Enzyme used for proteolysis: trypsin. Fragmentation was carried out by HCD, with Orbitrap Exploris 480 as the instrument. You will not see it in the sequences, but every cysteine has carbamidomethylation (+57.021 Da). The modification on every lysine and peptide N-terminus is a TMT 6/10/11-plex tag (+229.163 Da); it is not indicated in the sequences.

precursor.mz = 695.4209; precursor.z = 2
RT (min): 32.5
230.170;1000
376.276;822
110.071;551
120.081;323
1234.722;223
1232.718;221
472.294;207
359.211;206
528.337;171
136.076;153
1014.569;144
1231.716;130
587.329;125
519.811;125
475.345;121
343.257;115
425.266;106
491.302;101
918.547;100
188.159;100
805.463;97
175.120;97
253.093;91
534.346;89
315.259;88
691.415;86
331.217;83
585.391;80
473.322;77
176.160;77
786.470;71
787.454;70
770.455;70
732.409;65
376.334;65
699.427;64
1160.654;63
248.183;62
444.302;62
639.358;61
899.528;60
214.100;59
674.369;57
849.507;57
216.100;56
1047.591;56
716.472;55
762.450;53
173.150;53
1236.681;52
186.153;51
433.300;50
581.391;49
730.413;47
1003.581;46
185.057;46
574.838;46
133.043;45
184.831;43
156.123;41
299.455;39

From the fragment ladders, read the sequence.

Precursor m/z 695.4209, charge 2+, neutral mass 1388.827 Da.

y series (read from the C-terminus; start 19.018, water plus a proton):
y1 376.276: +357.258 = K(+229.16)
y2 491.302: +115.026 = D
y4 691.415: +200.113 = tentatively L/I + S, or T + V, order unknown
y5 805.463: +114.048 = N
y6 918.547: +113.084 = L/I
From the last y ion to the intact peptide (MH+): 471.29 = tentatively E + L/I, after taking off the terminal +229.16, order unknown

b series (read from the N-terminus; start 1.007, a proton):
b1 359.211: +358.204 = E with the terminal +229.16
b2 472.294: +113.083 = L/I
b3 585.391: +113.097 = L/I
b4 699.427: +114.036 = N
b5 786.470: +87.043 = S
b7 1014.569: +228.099 = tentatively D + L/I, or E + V, or M + P, or N + N, order unknown
Subtract the last b ion from the whole peptide (MH+, less water): 357.25 = K(+229.16)

Given the precursor mass, the b ion at 786.470 and the y ion at 491.302 break bonds that are 113.07 apart: L/I

The matching sequence is EILNSLDK, which has a calculated mass of 1388.828 Da. Caveat: nothing in these steps tells L from I.

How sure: confident
Fragment ions: [(230.170, "intact tag"), (331.217, "a1"), (359.211, "b1"), (376.276, "y1"), (444.302, "a2"), (472.294, "b2"), (491.302, "y2"), (585.391, "b3"), (691.415, "y4"), (699.427, "b4"), (786.470, "b5"), (787.454, "y5-H2O"), (805.463, "y5"), (899.528, "b6"), (918.547, "y6"), (1014.569, "b7")]